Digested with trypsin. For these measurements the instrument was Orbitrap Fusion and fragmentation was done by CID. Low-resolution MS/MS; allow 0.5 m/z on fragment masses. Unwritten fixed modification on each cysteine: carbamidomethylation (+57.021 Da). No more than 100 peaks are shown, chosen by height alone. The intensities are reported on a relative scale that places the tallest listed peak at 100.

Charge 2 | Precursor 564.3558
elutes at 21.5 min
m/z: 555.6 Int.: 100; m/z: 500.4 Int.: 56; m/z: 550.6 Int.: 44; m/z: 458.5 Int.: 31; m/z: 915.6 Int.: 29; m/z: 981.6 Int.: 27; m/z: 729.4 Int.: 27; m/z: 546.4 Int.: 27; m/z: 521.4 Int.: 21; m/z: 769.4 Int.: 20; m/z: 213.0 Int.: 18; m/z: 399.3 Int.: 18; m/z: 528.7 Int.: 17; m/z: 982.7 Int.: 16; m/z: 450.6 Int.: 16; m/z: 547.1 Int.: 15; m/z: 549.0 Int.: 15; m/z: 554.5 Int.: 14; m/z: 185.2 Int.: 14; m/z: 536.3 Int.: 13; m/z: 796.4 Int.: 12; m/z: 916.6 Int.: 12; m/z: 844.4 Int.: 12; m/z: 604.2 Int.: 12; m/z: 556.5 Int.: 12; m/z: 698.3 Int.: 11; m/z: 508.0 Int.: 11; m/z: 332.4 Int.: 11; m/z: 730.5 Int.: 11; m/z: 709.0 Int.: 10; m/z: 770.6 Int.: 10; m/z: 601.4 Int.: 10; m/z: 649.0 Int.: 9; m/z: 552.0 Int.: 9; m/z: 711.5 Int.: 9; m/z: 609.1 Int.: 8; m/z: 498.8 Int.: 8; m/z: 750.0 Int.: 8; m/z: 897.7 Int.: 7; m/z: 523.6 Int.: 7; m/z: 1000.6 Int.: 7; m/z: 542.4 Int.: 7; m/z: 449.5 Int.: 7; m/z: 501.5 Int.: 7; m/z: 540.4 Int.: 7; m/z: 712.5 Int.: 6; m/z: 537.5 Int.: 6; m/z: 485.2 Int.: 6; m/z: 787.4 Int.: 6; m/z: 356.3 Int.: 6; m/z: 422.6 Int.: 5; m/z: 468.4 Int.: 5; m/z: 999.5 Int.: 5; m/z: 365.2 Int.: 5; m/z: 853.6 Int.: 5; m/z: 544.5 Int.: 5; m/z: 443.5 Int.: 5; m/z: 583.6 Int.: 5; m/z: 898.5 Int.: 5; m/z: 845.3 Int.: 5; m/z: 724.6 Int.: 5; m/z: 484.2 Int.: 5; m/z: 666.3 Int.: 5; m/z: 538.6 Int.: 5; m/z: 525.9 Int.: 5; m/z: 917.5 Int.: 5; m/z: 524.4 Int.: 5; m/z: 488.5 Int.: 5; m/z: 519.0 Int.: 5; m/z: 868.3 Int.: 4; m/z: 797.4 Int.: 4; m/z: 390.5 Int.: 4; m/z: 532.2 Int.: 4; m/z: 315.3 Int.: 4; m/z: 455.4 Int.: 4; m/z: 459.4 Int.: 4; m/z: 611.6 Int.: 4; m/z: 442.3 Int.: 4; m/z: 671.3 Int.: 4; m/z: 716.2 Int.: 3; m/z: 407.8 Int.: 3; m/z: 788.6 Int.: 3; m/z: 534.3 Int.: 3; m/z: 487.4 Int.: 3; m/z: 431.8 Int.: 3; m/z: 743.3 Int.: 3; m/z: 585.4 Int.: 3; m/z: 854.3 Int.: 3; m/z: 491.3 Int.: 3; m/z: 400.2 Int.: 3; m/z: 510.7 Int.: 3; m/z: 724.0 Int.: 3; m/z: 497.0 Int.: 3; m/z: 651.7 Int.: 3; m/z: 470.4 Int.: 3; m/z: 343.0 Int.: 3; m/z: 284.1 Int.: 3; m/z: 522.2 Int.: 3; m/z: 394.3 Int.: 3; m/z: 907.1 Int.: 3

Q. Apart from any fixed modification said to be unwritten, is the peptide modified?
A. No.

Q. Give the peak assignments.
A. a2 (185.2); b2 (213.0); b3 (284.1); y3 (332.4); b4 (399.3); b4 iso1 (400.2); y8(2+) (458.5); y9(2+) (508.0); parent-H2O(2+) (555.6); y5 (601.4); y6 (729.4); y6 iso1 (730.5); b7 (796.4); b7 iso1 (797.4); y7 (844.4); y7 iso1 (845.3); y8 (915.6); y8 iso1 (916.6); b9 (981.6); b9 iso1 (982.7)

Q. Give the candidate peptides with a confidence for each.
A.
- LVADQIRGKK (confidence 0.99)

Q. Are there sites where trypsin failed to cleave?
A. n = 2; after R7 and K9.

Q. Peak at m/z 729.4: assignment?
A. The identity of the m/z 729.4 peak is y6: the last 6 residues (QIRGKK), charge 1+.